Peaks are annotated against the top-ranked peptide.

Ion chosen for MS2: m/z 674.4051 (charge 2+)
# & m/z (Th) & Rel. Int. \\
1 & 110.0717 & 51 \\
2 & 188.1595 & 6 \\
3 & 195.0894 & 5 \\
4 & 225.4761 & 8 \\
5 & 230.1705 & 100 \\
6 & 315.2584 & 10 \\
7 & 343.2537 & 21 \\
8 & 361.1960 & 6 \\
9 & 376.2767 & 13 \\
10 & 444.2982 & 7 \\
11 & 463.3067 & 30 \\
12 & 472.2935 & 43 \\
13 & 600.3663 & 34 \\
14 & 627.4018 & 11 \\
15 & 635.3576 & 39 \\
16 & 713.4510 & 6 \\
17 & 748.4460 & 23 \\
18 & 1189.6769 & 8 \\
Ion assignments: 110.0717 immonium H, 230.1705 intact tag, 315.2584 a1+, 343.2537 b1+, 376.2767 y1+, 444.2982 a2+, 463.3067 y2+, 472.2935 b2+, 600.3663 y3+, 635.3576 b3+, 713.4510 y4+, 748.4460 b4+
Top candidate: [TMT6plex]-IEYIHSK[TMT6plex]
How sure: more likely than not
Other possibilities: [TMT6plex]-IEYLHSK[TMT6plex] (less likely)
The I/L forms fit the peaks equally well.
Neutral mass: 1346.796 Da

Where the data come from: Sample origin: Homo sapiens. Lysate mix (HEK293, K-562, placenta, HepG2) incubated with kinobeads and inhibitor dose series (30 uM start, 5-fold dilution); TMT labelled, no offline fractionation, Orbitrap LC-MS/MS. The sample: material: lysate mix of HEK293, K-562, HepG2 cells and placenta; method: kinobeads pull-down, TMT labelled. enzyme=trypsin.